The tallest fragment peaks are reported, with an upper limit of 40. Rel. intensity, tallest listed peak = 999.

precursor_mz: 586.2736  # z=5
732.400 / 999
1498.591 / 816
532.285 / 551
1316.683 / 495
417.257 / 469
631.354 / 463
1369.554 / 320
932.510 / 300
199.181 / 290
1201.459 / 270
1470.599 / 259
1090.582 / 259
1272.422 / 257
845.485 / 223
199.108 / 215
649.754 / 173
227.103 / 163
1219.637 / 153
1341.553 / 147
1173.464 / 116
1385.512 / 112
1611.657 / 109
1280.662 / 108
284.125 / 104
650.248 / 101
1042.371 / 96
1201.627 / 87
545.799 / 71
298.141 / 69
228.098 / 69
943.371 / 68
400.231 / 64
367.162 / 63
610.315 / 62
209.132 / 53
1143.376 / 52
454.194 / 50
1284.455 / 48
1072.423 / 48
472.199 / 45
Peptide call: LIDDYGVEEEPAELPEGTSLTVDNKR + a calcium ion in place of two protons (+37.947 Da) (site open)
Conf.: highly likely, 90%
Also possible: none
Labelled peaks:
199.11	int. EP-CO
199.18	a2
209.13	y3(2+)
227.10	int. EP
284.13	int. PEG
298.14	int. EPA
400.23	y3-NH3
417.26	y3
532.29	y4
545.80	y10(2+)
610.32	y11(2+)
631.35	y5
732.40	y6
845.49	y7
932.51	y8
943.37	b8
1072.42	b9
1090.58	y10
1173.46	a10
1201.46	b10
1201.63	y11-H2O
1219.64	y11
1316.68	y12
1341.55	a12
1369.55	b12
1470.60	a13
1498.59	b13
1611.66	b14

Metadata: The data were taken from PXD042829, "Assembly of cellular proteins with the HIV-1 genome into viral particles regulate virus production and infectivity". The biological material was derived from Homo sapiens. Sample conditions: strain: Jurkat Flp-In T-REx; material: GFP-trap immunoprecipitate from cell lysate. Peptides were produced with trypsin as the protease. The spectra were recorded on Q Exactive. Fragment m/z values are singly charged equivalents where a charge could be assigned, and as recorded otherwise.